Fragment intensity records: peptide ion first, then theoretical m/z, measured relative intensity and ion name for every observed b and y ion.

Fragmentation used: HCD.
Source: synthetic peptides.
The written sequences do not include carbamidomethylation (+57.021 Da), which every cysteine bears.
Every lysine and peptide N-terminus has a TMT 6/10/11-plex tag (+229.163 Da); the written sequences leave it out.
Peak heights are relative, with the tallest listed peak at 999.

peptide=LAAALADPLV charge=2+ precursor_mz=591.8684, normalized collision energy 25
231.170, 30 (y2)
328.223, 460 (y3)
414.291, 10 (b2)
443.250, 60 (y4)
485.328, 20 (b3)
556.366, 120 (b4)
669.450, 90 (b5)
740.487, 170 (b6)
855.514, 999 (b7)
1065.651, 20 (b9)

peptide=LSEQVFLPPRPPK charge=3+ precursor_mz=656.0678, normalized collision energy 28
285.694, 60 (y3++)
343.254, 614 (b1)
376.276, 337 (y1)
430.286, 156 (b2)
460.798, 963 (y6++)
473.328, 169 (y2)
517.340, 180 (y7++)
559.329, 373 (b3)
570.381, 879 (y3)
590.874, 217 (y8++)
640.408, 217 (y9++)
687.387, 409 (b4)
698.911, 999 (b10++)
704.437, 650 (y10++)
747.438, 60 (b11++)
768.959, 144 (y11++)
786.456, 481 (b5)
812.475, 795 (y12++)
920.588, 445 (y6)
933.524, 397 (b6)
1046.608, 470 (b7)
1180.740, 72 (y8)

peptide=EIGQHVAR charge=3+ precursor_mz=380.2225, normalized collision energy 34
175.119, 470 (y1)
241.645, 549 (y4++)
246.156, 569 (y2)
334.185, 50 (y6++)
345.224, 999 (y3)
359.213, 599 (b1)
390.727, 40 (y7++)
397.722, 100 (b5++)
447.256, 30 (b6++)
472.297, 350 (b2)
482.283, 579 (y4)
529.318, 679 (b3)
610.342, 40 (y5)
657.377, 659 (b4)
667.363, 100 (y6)
780.448, 40 (y7)
794.436, 20 (b5)

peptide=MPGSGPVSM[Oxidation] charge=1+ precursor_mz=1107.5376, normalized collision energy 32
166.053, 16 (y1)
253.085, 131 (y2)
361.211, 999 (b1)
449.206, 131 (y4)
458.263, 82 (b2)
506.228, 65 (y5)
515.285, 197 (b3)
593.260, 16 (y6)
602.317, 393 (b4)
650.281, 33 (y7)
659.338, 410 (b5)
747.334, 688 (y8)
756.391, 49 (b6)
855.460, 360 (b7)
942.492, 344 (b8)

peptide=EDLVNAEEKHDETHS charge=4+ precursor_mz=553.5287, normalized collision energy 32
106.050, 20 (y1)
243.109, 90 (y2)
344.156, 50 (y3)
359.213, 20 (b1)
361.519, 30 (y7+++)
363.146, 30 (y6++)
404.533, 20 (y8+++)
447.548, 20 (y9+++)
471.227, 60 (y10+++)
473.199, 20 (y4)
474.240, 400 (b2)
509.241, 110 (y11+++)
541.775, 70 (y7++)
541.963, 10 (b10+++)
542.264, 70 (y12+++)
580.305, 50 (b11+++)
587.324, 999 (b3)
588.226, 50 (y5)
606.296, 130 (y8++)
618.301, 30 (y14+++)
623.319, 80 (b12+++)
657.002, 100 (b13+++)
670.818, 200 (y9++)
686.392, 310 (b4)
702.688, 20 (b14+++)
706.336, 240 (y10++)
725.285, 60 (y6)
743.911, 70 (b9++)
763.358, 519 (y11++)
800.435, 120 (b5)
812.892, 30 (y12++)
871.472, 30 (b6)
1000.515, 10 (b7)
1053.529, 20 (b14++)

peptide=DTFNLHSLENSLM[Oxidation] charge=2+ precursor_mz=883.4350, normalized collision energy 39
166.053, 250 (y1)
279.137, 90 (y2)
345.197, 180 (b1)
366.169, 10 (y3)
446.245, 140 (b2)
479.253, 370 (b6++)
522.769, 569 (b7++)
579.311, 50 (b8++)
593.313, 180 (b3)
643.833, 160 (b9++)
700.854, 60 (b10++)
707.356, 999 (b4)
744.370, 30 (b11++)
820.440, 859 (b5)
957.499, 90 (b6)
1044.531, 40 (b7)

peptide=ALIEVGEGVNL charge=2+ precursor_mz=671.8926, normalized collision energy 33
132.102, 50 (y1)
246.145, 719 (y2)
301.207, 60 (b1)
345.213, 30 (y3)
402.235, 20 (y4)
414.291, 180 (b2)
527.375, 340 (b3)
588.299, 20 (y6)
656.418, 999 (b4)
755.486, 839 (b5)
812.508, 420 (b6)
941.551, 420 (b7)
998.572, 979 (b8)
1097.640, 350 (b9)
1211.683, 20 (b10)

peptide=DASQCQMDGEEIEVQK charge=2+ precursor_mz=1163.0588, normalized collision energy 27
345.197, 280 (b1)
376.276, 380 (y1)
416.234, 180 (b2)
503.266, 120 (b3)
504.334, 430 (y2)
603.403, 350 (y3)
631.325, 160 (b4)
732.445, 270 (y4)
791.356, 180 (b5)
845.529, 150 (y5)
919.414, 150 (b6)
974.572, 160 (y6)
1050.455, 220 (b7)
1160.636, 999 (y8)
1165.482, 879 (b8)
1275.663, 110 (y9)
1351.546, 100 (b10)
1406.703, 100 (y10)
1821.783, 90 (b14)

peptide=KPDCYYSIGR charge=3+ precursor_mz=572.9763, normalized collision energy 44
175.119, 470 (y1)
232.140, 110 (y2)
294.218, 220 (b1++)
345.224, 70 (y3)
400.258, 999 (b3++)
432.257, 160 (y4)
480.273, 390 (b4++)
561.805, 350 (b5++)
587.428, 120 (b1)
595.320, 170 (y5)
643.336, 200 (b6++)
686.852, 80 (b7++)
758.383, 110 (y6)
771.905, 60 (b9++)
918.414, 559 (y7)
1033.441, 90 (y8)
1130.494, 420 (y9)

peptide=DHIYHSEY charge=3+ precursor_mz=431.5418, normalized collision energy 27
182.081, 729 (y1)
241.632, 270 (b2++)
298.174, 90 (b3++)
311.124, 20 (y2)
345.197, 270 (b1)
379.705, 80 (b4++)
398.156, 30 (y3)
406.185, 30 (y6++)
448.235, 919 (b5++)
474.714, 10 (y7++)
482.256, 999 (b2)
491.751, 679 (b6++)
535.215, 70 (y4)
556.272, 529 (b7++)
595.340, 430 (b3)
698.278, 140 (y5)
758.403, 669 (b4)
811.362, 50 (y6)
895.462, 10 (b5)

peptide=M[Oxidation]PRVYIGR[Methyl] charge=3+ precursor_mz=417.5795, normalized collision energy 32
189.135, 330 (y1)
246.156, 450 (y2)
261.655, 60 (y4++)
315.683, 100 (b3++)
359.240, 669 (y3)
377.206, 310 (b1)
389.240, 60 (y6++)
437.767, 999 (y7++)
446.749, 70 (b5++)
503.291, 50 (b6++)
522.303, 899 (y4)
531.802, 90 (b7++)
621.372, 460 (y5)